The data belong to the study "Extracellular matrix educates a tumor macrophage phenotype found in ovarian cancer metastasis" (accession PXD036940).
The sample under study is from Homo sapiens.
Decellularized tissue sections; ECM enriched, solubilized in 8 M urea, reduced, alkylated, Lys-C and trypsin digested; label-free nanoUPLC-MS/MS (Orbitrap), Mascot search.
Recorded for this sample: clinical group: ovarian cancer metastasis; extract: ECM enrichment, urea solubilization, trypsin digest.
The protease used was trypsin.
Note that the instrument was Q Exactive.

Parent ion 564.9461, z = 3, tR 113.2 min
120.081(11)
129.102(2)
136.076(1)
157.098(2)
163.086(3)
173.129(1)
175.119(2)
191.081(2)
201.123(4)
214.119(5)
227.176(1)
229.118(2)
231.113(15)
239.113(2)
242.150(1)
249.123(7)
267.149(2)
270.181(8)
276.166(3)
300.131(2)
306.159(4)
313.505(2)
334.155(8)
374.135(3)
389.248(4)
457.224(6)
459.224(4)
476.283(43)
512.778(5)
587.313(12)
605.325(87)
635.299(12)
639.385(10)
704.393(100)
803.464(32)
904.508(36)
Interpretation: EFDLM(ox)HTVVESLTR
Confidence: very likely
Modified residues: oxidation on M5
Theoretical neutral mass: 1691.8189 Da
Bonds covered: 8 of 13
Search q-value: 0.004
Source protein: Collagen alpha-1(XIV) chain (COL14A1, Q05707)
Order taken from the database: E1-H6
Explained peaks: [(175.119, "y1+ +R"), (276.166, "y2+ +T"), (389.248, "y3+ +L"), (476.283, "y4+ +S"), (605.325, "y5+ +E"), (704.393, "y6+ +V"), (803.464, "y7+ +V"), (904.508, "y8+ +T"), (587.313, "y5-H2O+"), (512.778, "y9-NH3++"), (374.135, "b3-H2O+"), (249.123, "a2+"), (173.129, "internal TV-CO"), (201.123, "internal TV"), (229.118, "internal DL"), (239.113, "internal HT"), (120.081, "immonium F")]